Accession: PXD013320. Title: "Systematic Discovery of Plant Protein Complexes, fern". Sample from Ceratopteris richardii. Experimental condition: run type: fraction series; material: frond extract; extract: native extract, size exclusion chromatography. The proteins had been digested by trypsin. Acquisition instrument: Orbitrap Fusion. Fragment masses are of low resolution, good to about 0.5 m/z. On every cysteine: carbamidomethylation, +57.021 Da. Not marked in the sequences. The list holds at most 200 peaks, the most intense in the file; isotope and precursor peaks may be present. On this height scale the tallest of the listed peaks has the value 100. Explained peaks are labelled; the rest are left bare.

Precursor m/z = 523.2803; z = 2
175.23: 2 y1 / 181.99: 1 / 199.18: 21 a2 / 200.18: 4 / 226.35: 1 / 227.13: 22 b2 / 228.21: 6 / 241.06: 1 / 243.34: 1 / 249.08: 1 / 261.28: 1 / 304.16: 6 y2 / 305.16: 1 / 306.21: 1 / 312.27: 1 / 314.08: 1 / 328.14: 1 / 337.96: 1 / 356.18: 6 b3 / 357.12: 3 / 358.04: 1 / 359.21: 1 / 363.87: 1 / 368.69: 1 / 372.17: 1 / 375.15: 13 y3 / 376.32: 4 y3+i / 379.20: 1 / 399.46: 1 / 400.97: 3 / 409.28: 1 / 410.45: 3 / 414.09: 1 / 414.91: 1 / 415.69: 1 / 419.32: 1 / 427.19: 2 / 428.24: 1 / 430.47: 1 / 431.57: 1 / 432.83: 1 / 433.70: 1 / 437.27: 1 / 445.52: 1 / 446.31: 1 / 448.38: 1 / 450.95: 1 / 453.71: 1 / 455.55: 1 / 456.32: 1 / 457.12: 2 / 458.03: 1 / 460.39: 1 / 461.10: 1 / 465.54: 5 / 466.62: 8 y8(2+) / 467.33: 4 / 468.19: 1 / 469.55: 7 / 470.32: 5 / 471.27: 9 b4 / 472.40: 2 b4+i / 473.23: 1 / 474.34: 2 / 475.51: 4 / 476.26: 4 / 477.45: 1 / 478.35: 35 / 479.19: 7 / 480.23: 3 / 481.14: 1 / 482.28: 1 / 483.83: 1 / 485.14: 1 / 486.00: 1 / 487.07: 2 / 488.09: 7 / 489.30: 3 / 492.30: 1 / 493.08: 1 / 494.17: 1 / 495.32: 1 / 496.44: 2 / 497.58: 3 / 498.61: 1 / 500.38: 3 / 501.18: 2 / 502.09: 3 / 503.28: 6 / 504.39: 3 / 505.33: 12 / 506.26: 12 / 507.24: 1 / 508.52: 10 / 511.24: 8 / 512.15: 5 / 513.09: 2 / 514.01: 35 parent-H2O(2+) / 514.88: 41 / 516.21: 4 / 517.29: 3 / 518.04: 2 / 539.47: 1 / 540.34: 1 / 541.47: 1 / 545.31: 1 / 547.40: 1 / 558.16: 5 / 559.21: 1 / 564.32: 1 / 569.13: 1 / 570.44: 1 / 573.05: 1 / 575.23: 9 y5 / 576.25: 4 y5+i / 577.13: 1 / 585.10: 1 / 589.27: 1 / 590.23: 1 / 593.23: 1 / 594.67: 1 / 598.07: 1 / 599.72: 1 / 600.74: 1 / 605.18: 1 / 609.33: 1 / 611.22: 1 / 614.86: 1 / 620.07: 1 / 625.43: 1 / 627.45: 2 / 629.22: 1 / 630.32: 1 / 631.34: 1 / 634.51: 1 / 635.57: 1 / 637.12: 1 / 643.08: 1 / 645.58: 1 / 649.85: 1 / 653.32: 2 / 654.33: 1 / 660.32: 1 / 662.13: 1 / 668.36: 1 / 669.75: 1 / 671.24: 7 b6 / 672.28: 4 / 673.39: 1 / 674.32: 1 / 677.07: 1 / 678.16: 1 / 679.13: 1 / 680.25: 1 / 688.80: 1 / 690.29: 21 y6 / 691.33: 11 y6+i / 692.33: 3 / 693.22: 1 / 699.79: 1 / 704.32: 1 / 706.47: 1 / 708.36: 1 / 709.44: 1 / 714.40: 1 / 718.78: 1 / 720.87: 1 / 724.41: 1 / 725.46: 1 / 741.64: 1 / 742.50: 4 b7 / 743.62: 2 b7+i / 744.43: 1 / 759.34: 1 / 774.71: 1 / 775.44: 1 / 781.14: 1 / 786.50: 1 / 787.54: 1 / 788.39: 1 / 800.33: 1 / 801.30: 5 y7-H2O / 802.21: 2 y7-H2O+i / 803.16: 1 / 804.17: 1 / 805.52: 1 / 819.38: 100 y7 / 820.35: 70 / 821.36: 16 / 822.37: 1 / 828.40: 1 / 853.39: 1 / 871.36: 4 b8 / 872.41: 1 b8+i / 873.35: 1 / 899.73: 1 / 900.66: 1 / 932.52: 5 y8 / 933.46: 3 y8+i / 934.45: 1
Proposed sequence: LLEDSLAER
Match probability: 99%
Chemical formula: C44H76N12O17
Theoretical neutral mass: 1044.5451 Da
Precursor mass error: +0.9 ppm
Measured neutral mass: 1044.546 Da
Order not fixed by the main ion series: S5-L6